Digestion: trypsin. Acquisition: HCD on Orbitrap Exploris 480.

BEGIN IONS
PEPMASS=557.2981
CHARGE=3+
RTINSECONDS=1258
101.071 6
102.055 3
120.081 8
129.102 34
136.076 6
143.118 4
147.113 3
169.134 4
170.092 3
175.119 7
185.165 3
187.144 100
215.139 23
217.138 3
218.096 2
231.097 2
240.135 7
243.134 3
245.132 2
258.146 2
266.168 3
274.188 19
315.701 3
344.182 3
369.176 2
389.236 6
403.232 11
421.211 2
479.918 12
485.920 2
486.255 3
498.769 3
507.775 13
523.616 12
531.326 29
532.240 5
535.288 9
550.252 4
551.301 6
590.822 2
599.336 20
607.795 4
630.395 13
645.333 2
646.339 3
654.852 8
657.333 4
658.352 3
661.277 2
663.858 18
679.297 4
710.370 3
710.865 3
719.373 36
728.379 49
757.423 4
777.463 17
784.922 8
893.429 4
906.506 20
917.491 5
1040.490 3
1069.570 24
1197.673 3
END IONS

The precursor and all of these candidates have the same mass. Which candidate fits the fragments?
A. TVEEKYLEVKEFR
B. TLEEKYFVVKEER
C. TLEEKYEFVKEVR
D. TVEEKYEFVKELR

Option C: TLEEKYEFVKEVR.

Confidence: 0.99
Annotation: 175.119 y(1)+, 274.188 y(2)+, 403.232 y(3)+, 531.326 y(4)+, 266.168 y(4)++, 630.395 y(5)+, 315.701 y(5)++, 777.463 y(6)+, 389.236 y(6)++, 906.506 y(7)+, 1069.570 y(8)+, 535.288 y(8)++, 1197.673 y(9)+, 599.336 y(9)++, 663.858 y(10)++, 728.379 y(11)++, 485.920 y(11)+++, 784.922 y(12)++, 523.616 y(12)+++, 215.139 b(2)+, 344.182 b(3)+, 893.429 b(7)+, 1040.490 b(8)+, 590.822 y(9)-NH3++, 654.852 y(10)-H2O++, 719.373 y(11)-H2O++, 187.144 a(2)+, 551.301 parent-H2O+++, 240.135 internal-EK-H2O, 243.134 internal-LE, 258.146 internal-EK, 421.211 internal-EKY, 550.252 internal-EEKY, 102.055 Imm-E, 120.081 Imm-F, 136.076 Imm-Y, 486.255 y(11)+++ isotope